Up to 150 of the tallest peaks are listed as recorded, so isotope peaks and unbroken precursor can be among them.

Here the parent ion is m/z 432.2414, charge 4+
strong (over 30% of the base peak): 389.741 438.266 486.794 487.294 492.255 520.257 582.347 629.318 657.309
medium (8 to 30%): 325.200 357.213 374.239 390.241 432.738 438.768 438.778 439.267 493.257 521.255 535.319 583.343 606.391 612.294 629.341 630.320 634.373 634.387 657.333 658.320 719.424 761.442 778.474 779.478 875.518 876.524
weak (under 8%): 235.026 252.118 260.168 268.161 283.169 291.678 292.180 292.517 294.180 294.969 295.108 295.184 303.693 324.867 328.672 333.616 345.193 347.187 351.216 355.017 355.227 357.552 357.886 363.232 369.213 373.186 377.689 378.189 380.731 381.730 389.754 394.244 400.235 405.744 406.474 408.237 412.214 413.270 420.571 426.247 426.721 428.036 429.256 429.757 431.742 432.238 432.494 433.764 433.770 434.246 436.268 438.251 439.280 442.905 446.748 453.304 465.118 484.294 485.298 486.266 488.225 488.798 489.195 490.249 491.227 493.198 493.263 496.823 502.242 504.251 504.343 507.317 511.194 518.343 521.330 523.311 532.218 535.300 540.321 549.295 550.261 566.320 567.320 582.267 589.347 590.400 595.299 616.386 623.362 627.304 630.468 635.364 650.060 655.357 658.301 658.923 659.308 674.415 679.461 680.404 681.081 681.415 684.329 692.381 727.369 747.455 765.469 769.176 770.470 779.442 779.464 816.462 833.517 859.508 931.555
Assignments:
ion	m/z
y4	485.298
y5	582.347
y5(2+)	291.678
y7	778.474
y7(2+)	389.741
y8	875.518
y8(2+)	438.266
y9(2+)	486.794
y9(3+)	324.867
y10(2+)	535.319
y10(3+)	357.213
b3	373.186
b4	520.257
b5	657.309
b6(2+)	377.689
y5-NH3(2+)	283.169
y7-NH3	761.442
b4-H2O	502.242
b4-NH3(2+)	252.118
a3	345.193
a5	629.318
p(4+)	432.238
internal PPR	351.216
internal PPRG	408.237
b6(2+) iso1	378.189
y7(2+) iso1	390.241
y8(2+) iso1	438.768
y9(2+) iso1	487.294
a5 iso1	630.320
y7 iso1	779.478
y8 iso1	876.524
Peptide call: RESFHPPPPVPPRGR
Probability: 99%
Other possibilities: none close
Theoretical neutral mass: 1724.9223 Da
Precursor mass error: +8.2 ppm
Share of listed intensity explained: 49%
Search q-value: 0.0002
Measured neutral mass: 1724.936 Da

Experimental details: The sample was obtained from Mus musculus. Recorded for this sample: material: liver; extract: endogenous peptide extract. Enzyme: none (no digestion step). For these measurements the instrument was timsTOF HT.